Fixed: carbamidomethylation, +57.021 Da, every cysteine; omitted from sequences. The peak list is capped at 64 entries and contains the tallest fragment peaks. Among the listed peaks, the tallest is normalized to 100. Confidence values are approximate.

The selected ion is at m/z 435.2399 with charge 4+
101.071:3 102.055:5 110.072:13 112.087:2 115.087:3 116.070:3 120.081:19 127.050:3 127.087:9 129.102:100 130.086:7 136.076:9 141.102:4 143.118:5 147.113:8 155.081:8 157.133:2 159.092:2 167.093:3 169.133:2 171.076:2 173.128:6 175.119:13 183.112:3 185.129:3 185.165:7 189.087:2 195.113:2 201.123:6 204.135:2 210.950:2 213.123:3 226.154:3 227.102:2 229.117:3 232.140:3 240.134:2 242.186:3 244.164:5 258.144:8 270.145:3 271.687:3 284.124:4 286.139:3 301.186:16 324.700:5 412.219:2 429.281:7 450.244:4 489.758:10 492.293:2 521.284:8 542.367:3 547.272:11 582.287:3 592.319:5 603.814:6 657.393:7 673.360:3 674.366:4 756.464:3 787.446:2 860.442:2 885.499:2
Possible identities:
- [Carbamyl]-LEGDLKGPEVDIKGPK - 99%
Modified residues: carbamylation on the N-terminus; Precursor error: -0.2 ppm; Bonds covered: 9 of 15; From protein: Neuroblast differentiation-associated protein AHNAK (AHNAK, Q09666); Position in protein: 3568-3583; Species: Homo sapiens; Observed mass: 1736.930 Da; Order taken from the database: L1-E2, G3-P8
Peak identities: 102.055: imm. E, 127.087: internal GP-CO, 129.102: a1, 130.086: y1-NH3, 147.113: y1, 155.081: internal GP, 201.123: internal DL-CO, 226.154: y2-H2O, 227.102: internal PE, 229.117: internal DL, 242.186: internal LK, 244.164: y2, 258.144: a2, 271.687: y5^2+, 284.124: internal GPE, 286.139: b2, 301.186: y3, 412.219: internal KGPE, 429.281: y4, 542.367: y5, 657.393: y6, 756.464: y7, 885.499: y8

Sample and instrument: Material from Homo sapiens was analysed. Sample conditions: strain: HUVEC (primary human umbilical vein endothelial cells); material: endothelial cells; extract: cytoplasmic protein fraction; treatment: untreated control; method: Q Exactive, data-dependent acquisition, label-free. Cleaved with trypsin. Tandem mass spectra were obtained by HCD.